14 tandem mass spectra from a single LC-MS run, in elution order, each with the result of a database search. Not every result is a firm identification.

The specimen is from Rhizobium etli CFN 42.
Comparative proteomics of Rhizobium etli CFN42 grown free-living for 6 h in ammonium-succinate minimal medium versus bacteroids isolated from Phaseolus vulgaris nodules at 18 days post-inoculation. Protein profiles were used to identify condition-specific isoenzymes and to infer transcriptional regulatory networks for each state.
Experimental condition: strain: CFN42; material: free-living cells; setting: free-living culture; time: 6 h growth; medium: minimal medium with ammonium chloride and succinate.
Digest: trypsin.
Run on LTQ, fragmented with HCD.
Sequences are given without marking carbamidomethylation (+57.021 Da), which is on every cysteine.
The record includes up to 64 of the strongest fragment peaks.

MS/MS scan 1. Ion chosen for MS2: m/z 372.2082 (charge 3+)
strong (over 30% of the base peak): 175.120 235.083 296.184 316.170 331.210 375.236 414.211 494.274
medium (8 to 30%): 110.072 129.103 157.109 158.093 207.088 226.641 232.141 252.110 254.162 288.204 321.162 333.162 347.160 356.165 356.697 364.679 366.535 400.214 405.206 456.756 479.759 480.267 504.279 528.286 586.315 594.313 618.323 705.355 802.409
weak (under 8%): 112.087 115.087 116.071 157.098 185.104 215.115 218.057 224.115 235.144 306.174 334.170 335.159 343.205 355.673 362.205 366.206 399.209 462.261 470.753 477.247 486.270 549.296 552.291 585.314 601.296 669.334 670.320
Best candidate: RRPSNESIR - 99%
Bonds covered: 8 of 8
Ions assigned: 175.120 -> y1; 288.204 -> y2; 375.236 -> y3; 504.279 -> y4; 618.323 -> y5; 705.355 -> y6; 802.409 -> y7; 479.759 -> y8^2; 157.109 -> b2^2; 306.174 -> b5^2; 414.211 -> b7^2; 470.753 -> b8^2; 158.093 -> y1-NH3; 486.270 -> y4-H2O; 601.296 -> y5-NH3; 296.184 -> b2-NH3; 480.267 -> b4-NH3; 594.313 -> b5-NH3; 405.206 -> b7-H2O^2; 366.206 -> prec-H2O^3; 366.535 -> prec-NH3^3; 112.087 -> Imm-R-NH3

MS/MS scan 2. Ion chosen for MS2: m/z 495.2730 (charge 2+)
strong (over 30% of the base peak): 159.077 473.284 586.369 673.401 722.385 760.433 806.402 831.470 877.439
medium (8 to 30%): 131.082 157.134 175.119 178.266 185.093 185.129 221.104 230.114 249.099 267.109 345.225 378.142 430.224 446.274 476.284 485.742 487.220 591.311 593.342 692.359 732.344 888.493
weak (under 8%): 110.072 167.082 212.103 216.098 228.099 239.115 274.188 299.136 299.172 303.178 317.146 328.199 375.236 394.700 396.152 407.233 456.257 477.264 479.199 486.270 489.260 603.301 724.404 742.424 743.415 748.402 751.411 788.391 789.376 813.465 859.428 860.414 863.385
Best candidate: TGASSLQAVR - 99%
Bonds covered: 9 of 9
Ions assigned: 175.119 -> y1; 274.188 -> y2; 345.225 -> y3; 473.284 -> y4; 586.369 -> y5; 673.401 -> y6; 760.433 -> y7; 831.470 -> y8; 888.493 -> y9; 159.077 -> b2; 230.114 -> b3; 317.146 -> b4; 328.199 -> y3-NH3; 456.257 -> y4-NH3; 742.424 -> y7-H2O; 813.465 -> y8-H2O; 407.233 -> y8-H2O^2; 212.103 -> b3-H2O; 299.136 -> b4-H2O; 131.082 -> a2; 486.270 -> prec-H2O^2; 216.098 -> GAS internal; 299.172 -> QAV internal
Probably mixed in: QMENWQR (2+, m/z 496.23): 303.178 -> y2; 489.260 -> y3; 603.301 -> y4; 732.344 -> y5; 863.385 -> y6

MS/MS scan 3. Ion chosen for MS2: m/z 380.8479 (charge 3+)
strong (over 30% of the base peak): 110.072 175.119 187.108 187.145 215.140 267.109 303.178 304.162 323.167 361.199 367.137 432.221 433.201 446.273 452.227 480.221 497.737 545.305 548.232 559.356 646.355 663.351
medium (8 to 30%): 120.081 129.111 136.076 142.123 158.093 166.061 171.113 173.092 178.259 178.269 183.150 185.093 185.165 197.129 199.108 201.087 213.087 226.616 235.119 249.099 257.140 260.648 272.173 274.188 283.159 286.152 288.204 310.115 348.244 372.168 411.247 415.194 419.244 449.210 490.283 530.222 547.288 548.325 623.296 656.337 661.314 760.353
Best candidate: DGHGILDEER - 99%
Bonds covered: 7 of 9
Ions assigned: 175.119 -> y1; 304.162 -> y2; 433.201 -> y3; 548.232 -> y4; 661.314 -> y5; 310.115 -> b3; 367.137 -> b4; 480.221 -> b5; 158.093 -> y1-NH3; 286.152 -> y2-H2O; 415.194 -> y3-H2O; 530.222 -> y4-H2O; 452.227 -> a5; 110.072 -> Imm-H

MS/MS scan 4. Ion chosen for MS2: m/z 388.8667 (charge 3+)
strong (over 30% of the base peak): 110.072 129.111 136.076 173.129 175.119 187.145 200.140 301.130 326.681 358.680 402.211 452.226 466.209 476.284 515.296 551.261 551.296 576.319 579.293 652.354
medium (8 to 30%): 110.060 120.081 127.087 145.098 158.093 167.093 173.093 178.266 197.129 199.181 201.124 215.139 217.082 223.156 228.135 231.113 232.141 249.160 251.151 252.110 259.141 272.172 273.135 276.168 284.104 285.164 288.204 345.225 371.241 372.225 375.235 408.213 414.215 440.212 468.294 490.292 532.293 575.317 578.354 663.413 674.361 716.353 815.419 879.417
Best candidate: ATLYHLSM[Oxidation]GR - 99%
Bonds covered: 7 of 9
Ions assigned: 175.119 -> y1; 232.141 -> y2; 466.209 -> y4; 579.293 -> y5; 716.353 -> y6; 358.680 -> y6^2; 879.417 -> y7; 440.212 -> y7^2; 173.093 -> b2; 158.093 -> y1-NH3; 402.211 -> y4-CH4SO; 515.296 -> y5-CH4SO; 652.354 -> y6-CH4SO; 326.681 -> y6-CH4SO^2; 815.419 -> y7-CH4SO; 408.213 -> y7-CH4SO^2; 145.098 -> a2; 414.215 -> LYH internal; 110.072 -> Imm-H; 136.076 -> Imm-Y

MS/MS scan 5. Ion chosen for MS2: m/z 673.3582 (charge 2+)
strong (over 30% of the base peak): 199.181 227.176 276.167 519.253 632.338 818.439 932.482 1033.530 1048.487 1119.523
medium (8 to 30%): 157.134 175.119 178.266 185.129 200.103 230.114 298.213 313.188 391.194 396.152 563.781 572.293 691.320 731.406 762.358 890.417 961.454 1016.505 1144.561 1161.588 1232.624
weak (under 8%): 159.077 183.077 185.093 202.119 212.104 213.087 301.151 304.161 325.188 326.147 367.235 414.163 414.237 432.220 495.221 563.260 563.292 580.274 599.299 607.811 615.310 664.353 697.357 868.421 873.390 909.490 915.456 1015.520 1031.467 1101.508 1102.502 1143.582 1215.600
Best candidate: IAQTNSVLQDTR - 99%
Bonds covered: 11 of 11
Ions assigned: 175.119 -> y1; 276.167 -> y2; 391.194 -> y3; 519.253 -> y4; 632.338 -> y5; 731.406 -> y6; 818.439 -> y7; 932.482 -> y8; 1033.530 -> y9; 1161.588 -> y10; 1232.624 -> y11; 185.129 -> b2; 313.188 -> b3; 414.237 -> b4; 615.310 -> b6; 915.456 -> y8-NH3; 1015.520 -> y9-H2O; 1016.505 -> y9-NH3; 1143.582 -> y10-H2O; 1144.561 -> y10-NH3; 572.293 -> y10-H2O^2; 1215.600 -> y11-NH3; 607.811 -> y11-H2O^2; 697.357 -> b7-NH3; 157.134 -> a2; 664.353 -> prec-H2O^2; 200.103 -> AQ internal; 202.119 -> QT-CO internal; 212.104 -> QT-H2O internal; 230.114 -> QT internal; 301.151 -> AQT internal
Probably mixed in: IIASAQAQMQER (2+, m/z 673.35): 227.176 -> b2; 298.213 -> b3; 304.161 -> y2; 432.220 -> y3; 563.260 -> y4; 691.320 -> y5; 762.358 -> y6; 890.417 -> y7; 961.454 -> y8; 1048.487 -> y9; 1119.523 -> y10

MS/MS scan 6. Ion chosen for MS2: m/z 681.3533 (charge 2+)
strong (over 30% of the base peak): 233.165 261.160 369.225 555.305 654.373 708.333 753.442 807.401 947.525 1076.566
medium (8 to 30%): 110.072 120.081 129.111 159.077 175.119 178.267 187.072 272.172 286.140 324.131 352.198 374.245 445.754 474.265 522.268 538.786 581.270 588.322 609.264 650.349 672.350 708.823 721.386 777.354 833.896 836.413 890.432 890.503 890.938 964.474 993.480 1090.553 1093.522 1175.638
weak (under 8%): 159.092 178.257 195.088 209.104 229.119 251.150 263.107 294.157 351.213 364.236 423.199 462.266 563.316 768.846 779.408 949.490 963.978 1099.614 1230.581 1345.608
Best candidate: GEVEGHVVWPPR - 99%
Bonds covered: 10 of 11
Ions assigned: 175.119 -> y1; 272.172 -> y2; 369.225 -> y3; 555.305 -> y4; 654.373 -> y5; 753.442 -> y6; 890.503 -> y7; 445.754 -> y7^2; 947.525 -> y8; 474.265 -> y8^2; 1076.566 -> y9; 538.786 -> y9^2; 1175.638 -> y10; 588.322 -> y10^2; 187.072 -> b2; 286.140 -> b3; 609.264 -> b6; 708.333 -> b7; 807.401 -> b8; 993.480 -> b9; 351.213 -> y3-H2O; 352.198 -> y3-NH3; 159.077 -> a2; 581.270 -> a6; 779.408 -> a8; 672.350 -> prec-H2O^2; 195.088 -> GH internal; 229.119 -> EV internal; 294.157 -> GHV internal; 324.131 -> EGH internal; 423.199 -> VEGH internal; 110.072 -> Imm-H; 159.092 -> Imm-W

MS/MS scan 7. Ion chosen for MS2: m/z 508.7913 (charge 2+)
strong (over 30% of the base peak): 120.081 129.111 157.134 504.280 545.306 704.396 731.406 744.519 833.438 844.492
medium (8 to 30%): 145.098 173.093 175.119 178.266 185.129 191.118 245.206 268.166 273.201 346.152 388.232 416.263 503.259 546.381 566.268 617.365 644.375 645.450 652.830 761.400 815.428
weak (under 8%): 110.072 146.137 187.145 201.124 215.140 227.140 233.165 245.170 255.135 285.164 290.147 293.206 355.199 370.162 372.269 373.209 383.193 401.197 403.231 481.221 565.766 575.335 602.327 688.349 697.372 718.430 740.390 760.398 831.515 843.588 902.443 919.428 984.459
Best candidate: ATISVEGALR - 99%
Bonds covered: 6 of 9
Ions assigned: 175.119 -> y1; 416.263 -> y4; 545.306 -> y5; 644.375 -> y6; 731.406 -> y7; 844.492 -> y8; 173.093 -> b2; 373.209 -> b4; 268.166 -> b3-H2O; 355.199 -> b4-H2O; 145.098 -> a2
Probably mixed in: AIESITLDR (2+, m/z 509.28): 185.129 -> b2; 290.147 -> y2; 403.231 -> y3; 504.280 -> y4; 617.365 -> y5; 704.396 -> y6; 833.438 -> y7

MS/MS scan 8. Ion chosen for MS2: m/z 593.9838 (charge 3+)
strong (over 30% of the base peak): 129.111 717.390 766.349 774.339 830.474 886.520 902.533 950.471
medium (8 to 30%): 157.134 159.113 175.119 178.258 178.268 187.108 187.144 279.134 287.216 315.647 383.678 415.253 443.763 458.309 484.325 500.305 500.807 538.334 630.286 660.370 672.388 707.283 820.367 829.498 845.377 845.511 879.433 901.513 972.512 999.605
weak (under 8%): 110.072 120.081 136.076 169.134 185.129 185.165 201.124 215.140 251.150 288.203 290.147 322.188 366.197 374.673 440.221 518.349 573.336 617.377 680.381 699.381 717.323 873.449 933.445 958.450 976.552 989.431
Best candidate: LHAAGNSDLAIGSDGLIR - 99%
Bonds covered: 11 of 17
Ions assigned: 175.119 -> y1; 288.203 -> y2; 458.309 -> y4; 573.336 -> y5; 660.370 -> y6; 717.390 -> y7; 830.474 -> y8; 901.513 -> y9; 251.150 -> b2; 322.188 -> b3; 766.349 -> b8; 383.678 -> b8^2; 879.433 -> b9; 440.221 -> b9^2; 950.471 -> b10; 699.381 -> y7-H2O; 374.673 -> b8-H2O^2; 933.445 -> b10-NH3; 110.072 -> Imm-H

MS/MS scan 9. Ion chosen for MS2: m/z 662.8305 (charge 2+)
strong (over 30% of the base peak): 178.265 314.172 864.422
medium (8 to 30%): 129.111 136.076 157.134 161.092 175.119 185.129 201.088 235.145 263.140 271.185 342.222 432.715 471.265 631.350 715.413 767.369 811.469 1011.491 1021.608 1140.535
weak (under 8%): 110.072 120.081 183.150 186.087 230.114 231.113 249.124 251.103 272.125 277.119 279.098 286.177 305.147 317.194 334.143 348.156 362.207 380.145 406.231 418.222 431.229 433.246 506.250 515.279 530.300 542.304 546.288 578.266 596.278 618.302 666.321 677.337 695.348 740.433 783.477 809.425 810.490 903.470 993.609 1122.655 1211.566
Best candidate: LAEFPTSFDAAR - 99%
Bonds covered: 8 of 11
Ions assigned: 175.119 -> y1; 317.194 -> y3; 666.321 -> y6; 767.369 -> y7; 864.422 -> y8; 432.715 -> y8^2; 1011.491 -> y9; 506.250 -> y9^2; 1140.535 -> y10; 1211.566 -> y11; 185.129 -> b2; 314.172 -> b3; 157.134 -> a2; 286.177 -> a3; 201.088 -> AE internal; 249.124 -> EF-CO internal; 277.119 -> EF internal; 334.143 -> FDA internal; 348.156 -> AEF internal; 120.081 -> Imm-F

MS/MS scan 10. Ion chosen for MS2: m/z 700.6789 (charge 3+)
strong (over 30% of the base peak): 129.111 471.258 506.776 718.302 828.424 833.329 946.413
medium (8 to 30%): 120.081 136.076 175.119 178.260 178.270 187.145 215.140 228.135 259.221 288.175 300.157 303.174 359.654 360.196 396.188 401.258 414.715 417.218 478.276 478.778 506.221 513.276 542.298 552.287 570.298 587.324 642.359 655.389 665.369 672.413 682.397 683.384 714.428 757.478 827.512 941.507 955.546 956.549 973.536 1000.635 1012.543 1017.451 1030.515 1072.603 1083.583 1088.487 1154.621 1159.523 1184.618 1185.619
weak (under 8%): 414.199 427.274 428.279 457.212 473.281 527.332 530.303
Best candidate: RVSAIDADLAAALDPDSEDR - 99%
Bonds covered: 11 of 19
Ions assigned: 175.119 -> y1; 506.221 -> y4; 718.302 -> y6; 359.654 -> y6^2; 833.329 -> y7; 946.413 -> y8; 1017.451 -> y9; 1088.487 -> y10; 1159.523 -> y11; 527.332 -> b5; 642.359 -> b6; 828.424 -> b8; 414.715 -> b8^2; 941.507 -> b9; 471.258 -> b9^2; 1012.543 -> b10; 506.776 -> b10^2; 1083.583 -> b11; 542.298 -> b11^2; 1154.621 -> b12; 300.157 -> AID internal

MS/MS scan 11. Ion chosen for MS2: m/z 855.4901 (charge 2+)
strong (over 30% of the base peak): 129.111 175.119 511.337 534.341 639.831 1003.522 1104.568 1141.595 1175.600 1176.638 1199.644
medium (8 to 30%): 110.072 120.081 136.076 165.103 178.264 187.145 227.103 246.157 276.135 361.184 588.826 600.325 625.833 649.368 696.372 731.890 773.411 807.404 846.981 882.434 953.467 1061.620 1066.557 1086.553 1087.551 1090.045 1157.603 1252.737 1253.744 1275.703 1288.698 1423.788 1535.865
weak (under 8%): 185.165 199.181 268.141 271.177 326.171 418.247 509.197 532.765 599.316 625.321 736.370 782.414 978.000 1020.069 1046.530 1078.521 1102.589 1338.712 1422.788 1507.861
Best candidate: ILQRPPNLEDVFLR - 65% or LLQRPPNLEDVFLR - 35%
Mass alone cannot separate the I and L versions.
Ions assigned (top candidate): 175.119 -> y1; 534.341 -> y4; 649.368 -> y5; 1102.589 -> y9; 1199.644 -> y10; 600.325 -> y10^2; 511.337 -> b4; 1061.620 -> b9; 1176.638 -> b10; 588.826 -> b10^2; 1275.703 -> b11; 1422.788 -> b12; 1535.865 -> b13; 271.177 -> y2-NH3; 418.247 -> y3-NH3; 1338.712 -> y11-NH3; 199.181 -> a2; 1507.861 -> a13; 846.981 -> prec-NH3^2; 120.081 -> Imm-F; 1423.788 -> b12 isotope

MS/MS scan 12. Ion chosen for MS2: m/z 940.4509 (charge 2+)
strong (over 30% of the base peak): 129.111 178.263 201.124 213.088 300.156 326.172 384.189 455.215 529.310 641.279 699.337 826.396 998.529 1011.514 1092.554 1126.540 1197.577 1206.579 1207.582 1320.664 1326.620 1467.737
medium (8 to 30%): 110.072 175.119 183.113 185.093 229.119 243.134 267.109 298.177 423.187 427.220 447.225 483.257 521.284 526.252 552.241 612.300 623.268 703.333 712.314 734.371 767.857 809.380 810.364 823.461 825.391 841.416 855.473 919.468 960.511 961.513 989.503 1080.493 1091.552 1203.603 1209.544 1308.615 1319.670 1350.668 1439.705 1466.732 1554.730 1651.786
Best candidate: EVPDLEADALQSEVHEV - 99%
Bonds covered: 11 of 16
Ions assigned: 384.189 -> y3; 483.257 -> y4; 612.300 -> y5; 699.337 -> y6; 1011.514 -> y9; 1126.540 -> y10; 1197.577 -> y11; 1326.620 -> y12; 1439.705 -> y13; 1554.730 -> y14; 1651.786 -> y15; 826.396 -> y15^2; 229.119 -> b2; 326.172 -> b3; 809.380 -> y7-H2O; 810.364 -> y7-NH3; 1308.615 -> y12-H2O; 423.187 -> b4-H2O; 201.124 -> a2; 298.177 -> a3; 185.093 -> PD-CO internal; 213.088 -> PD internal; 243.134 -> LE internal; 267.109 -> HE internal; 300.156 -> DAL internal; 455.215 -> PDLE internal; 526.252 -> PDLEA internal; 641.279 -> PDLEAD internal; 110.072 -> Imm-H

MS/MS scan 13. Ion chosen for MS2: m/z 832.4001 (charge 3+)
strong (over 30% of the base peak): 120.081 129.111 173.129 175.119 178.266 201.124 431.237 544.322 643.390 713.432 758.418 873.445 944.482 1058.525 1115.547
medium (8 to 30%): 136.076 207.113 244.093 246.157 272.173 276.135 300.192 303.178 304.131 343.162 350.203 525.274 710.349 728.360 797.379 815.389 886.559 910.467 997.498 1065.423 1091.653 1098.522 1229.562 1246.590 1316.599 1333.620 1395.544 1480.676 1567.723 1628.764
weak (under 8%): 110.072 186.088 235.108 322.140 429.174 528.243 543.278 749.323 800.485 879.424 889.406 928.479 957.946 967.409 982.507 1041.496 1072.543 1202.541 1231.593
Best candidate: SIVDQGQSISFSMGNADDVLQQR - 99%
Bonds covered: 19 of 22
Ions assigned: 175.119 -> y1; 303.178 -> y2; 431.237 -> y3; 544.322 -> y4; 643.390 -> y5; 758.418 -> y6; 873.445 -> y7; 944.482 -> y8; 1058.525 -> y9; 1115.547 -> y10; 1246.590 -> y11; 1333.620 -> y12; 1480.676 -> y13; 1567.723 -> y14; 201.124 -> b2; 300.192 -> b3; 543.278 -> b5; 728.360 -> b7; 815.389 -> b8; 928.479 -> b9; 1041.496 -> y9-NH3; 1229.562 -> y11-NH3; 1316.599 -> y12-NH3; 710.349 -> b7-H2O; 797.379 -> b8-H2O; 910.467 -> b9-H2O; 997.498 -> b10-H2O; 1231.593 -> b12-H2O; 173.129 -> a2; 186.088 -> QG internal; 207.113 -> SF-CO internal; 235.108 -> SF internal; 244.093 -> DQ internal; 304.131 -> SFS-H2O internal; 322.140 -> SFS internal; 343.162 -> VDQ internal; 429.174 -> DQGQ internal; 120.081 -> Imm-F

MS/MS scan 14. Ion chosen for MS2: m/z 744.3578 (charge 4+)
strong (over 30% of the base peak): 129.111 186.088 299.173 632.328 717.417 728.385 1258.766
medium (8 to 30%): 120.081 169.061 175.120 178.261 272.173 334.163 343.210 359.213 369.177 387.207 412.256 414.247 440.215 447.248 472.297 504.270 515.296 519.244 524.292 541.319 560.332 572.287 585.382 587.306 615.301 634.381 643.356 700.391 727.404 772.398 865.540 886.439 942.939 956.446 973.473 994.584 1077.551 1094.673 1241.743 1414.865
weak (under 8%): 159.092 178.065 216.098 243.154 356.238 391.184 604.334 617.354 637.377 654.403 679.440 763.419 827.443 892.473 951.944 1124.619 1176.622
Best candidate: QSLGAWTAAEVGAHFFDNVSNEQTAAPR - 90%
Bonds covered: 11 of 27
Ions assigned: 175.120 -> y1; 272.173 -> y2; 343.210 -> y3; 414.247 -> y4; 515.296 -> y5; 643.356 -> y6; 772.398 -> y7; 973.473 -> y9; 216.098 -> b2; 886.439 -> b9; 951.944 -> b18^2; 956.446 -> y9-NH3; 369.177 -> b4-NH3; 440.215 -> b5-NH3; 942.939 -> b18-H2O^2; 120.081 -> Imm-F; 159.092 -> Imm-W